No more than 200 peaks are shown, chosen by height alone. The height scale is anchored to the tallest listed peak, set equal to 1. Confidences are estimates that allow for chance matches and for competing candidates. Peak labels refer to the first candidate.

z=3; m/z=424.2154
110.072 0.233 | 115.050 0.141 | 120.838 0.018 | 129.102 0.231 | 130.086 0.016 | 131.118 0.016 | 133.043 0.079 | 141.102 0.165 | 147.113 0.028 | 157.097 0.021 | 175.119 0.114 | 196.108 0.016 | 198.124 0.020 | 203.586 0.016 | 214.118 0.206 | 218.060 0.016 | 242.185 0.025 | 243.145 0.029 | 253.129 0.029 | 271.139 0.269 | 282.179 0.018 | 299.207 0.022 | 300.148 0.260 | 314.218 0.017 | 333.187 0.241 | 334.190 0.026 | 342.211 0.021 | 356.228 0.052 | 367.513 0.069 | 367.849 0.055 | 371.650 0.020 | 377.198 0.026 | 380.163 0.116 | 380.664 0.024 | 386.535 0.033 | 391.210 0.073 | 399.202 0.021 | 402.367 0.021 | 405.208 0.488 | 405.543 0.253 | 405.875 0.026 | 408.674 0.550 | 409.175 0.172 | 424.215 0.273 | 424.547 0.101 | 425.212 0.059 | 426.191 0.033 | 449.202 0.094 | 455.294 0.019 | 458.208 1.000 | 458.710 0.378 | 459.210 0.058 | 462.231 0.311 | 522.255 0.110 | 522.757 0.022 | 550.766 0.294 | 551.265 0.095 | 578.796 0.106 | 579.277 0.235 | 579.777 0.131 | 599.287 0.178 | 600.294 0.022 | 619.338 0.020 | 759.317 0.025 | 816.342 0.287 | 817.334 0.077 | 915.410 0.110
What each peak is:
y(1) +R	175.119
y(3) +SA	333.187
y(4) +E	462.231
y(5) +H	599.287
y(5)++	300.148
y(6) +C[Carbamidomethyl]	759.317
y(6)++	380.163
y(7) +G	816.342
y(7)++	408.674
y(8) +V	915.410
y(8)++	458.208
y(9)++ +K[GG]	579.277
b(2) +LK[GG]	356.228
b(3) +V	455.294
b(6)++ +GC[Carbamidomethyl]H	405.208
y(6)-NH3++	371.650
y(8)-H2O++	449.202
p+++	424.215
int. VG-CO	129.102
int. VG	157.097
int. GC[Carbamidomethyl]	218.060
int. K[GG]V-CO	314.218
int. K[GG]V	342.211
Imm-H	110.072
Imm-C(cam)	133.043
y(3) iso1	334.190
y(6)++ iso1	380.664
y(7)++ iso1	409.175
p+++ iso1	424.547
y(8)++ iso1	458.710
y(8)++ iso2	459.210
y(9)++ iso1	579.777
y(5) iso1	600.294
ID: LK[GG]VGC[Carbamidomethyl]HESAR
Probability: 99%
Mods: a diglycine remnant of ubiquitin on K2 and carbamidomethylation on C5 | Chemical formula: C51H87N19O17S | Calculated mass: 1269.6248 Da | Error: -0.3 ppm | Explained intensity: 71% | Bond coverage: 8 of 9 | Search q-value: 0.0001 | Residues the ladder does not order: S8-A9

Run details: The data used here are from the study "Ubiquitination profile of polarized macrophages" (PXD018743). In terms of species, the sample is from Mus musculus. Recorded for this sample: material: macrophages; treatment: lipopolysaccharide; extract: K-ε-GG ubiquitin remnant peptide enrichment. For digestion, trypsin was used. The fragmentation method was HCD, and the measurements were made on Q Exactive.